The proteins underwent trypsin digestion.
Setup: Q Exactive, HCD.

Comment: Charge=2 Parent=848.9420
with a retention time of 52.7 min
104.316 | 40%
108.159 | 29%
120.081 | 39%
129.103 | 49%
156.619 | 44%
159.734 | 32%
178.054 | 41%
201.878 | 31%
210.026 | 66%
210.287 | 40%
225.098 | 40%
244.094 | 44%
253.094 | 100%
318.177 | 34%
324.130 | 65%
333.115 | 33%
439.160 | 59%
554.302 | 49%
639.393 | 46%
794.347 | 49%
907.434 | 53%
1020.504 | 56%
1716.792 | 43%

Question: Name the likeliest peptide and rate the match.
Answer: DHADQNILIM[+15.9949]LVGNK 99%

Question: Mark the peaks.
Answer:
ion	m/z
y1-H2O	129.103
a2	225.098
int. DQ	244.094
b2	253.094
y3	318.177
b3	324.130
b4	439.160
b7	794.347
b8	907.434
b9	1020.504

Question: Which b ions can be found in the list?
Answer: b2, b3, b4, b7, b8 and b9.

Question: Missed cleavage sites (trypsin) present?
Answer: None.

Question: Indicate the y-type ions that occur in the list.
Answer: y3.

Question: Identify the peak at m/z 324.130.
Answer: Assignment for m/z 324.130: b3, i.e. the first 3 residues (DHA), charge 1+.